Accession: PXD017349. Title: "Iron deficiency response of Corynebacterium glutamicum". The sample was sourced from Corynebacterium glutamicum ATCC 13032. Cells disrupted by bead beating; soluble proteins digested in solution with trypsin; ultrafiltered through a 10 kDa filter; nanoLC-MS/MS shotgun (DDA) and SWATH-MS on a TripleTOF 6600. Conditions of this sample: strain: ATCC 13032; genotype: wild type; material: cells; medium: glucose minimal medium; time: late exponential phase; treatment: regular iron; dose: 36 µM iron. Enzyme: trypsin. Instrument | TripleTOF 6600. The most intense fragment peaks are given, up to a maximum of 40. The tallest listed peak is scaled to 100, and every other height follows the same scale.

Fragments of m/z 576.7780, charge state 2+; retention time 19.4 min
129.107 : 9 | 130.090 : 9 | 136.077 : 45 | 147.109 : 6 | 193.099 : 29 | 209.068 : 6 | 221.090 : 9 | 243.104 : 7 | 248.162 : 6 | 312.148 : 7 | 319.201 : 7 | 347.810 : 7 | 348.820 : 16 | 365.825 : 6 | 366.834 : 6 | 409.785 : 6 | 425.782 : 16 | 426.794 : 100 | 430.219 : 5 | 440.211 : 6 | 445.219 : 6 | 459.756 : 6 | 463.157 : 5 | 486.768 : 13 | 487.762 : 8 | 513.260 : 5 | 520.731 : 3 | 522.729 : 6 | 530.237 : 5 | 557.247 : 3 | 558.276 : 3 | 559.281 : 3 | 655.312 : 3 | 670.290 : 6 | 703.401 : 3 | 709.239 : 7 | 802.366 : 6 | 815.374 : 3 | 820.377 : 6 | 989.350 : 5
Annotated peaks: 248.162 -> y2, 319.201 -> y3, 221.090 -> b2, 559.281 -> y5-H2O, 802.366 -> y7-NH3, 558.276 -> b5-H2O, 193.099 -> a2, 136.077 -> Imm-Y
Suggested sequence: GYLNQEEATK
Estimated probability: 90%
PTMs: none | Precursor mass error: -3.8 ppm | Share of listed intensity explained: 26% | Protein match: Acyl-CoA synthetases (AMP-forming)/AMP-acid ligases II (Cgl0400, Q8NTA7) | Species: Corynebacterium glutamicum | Measured neutral mass: 1151.541 Da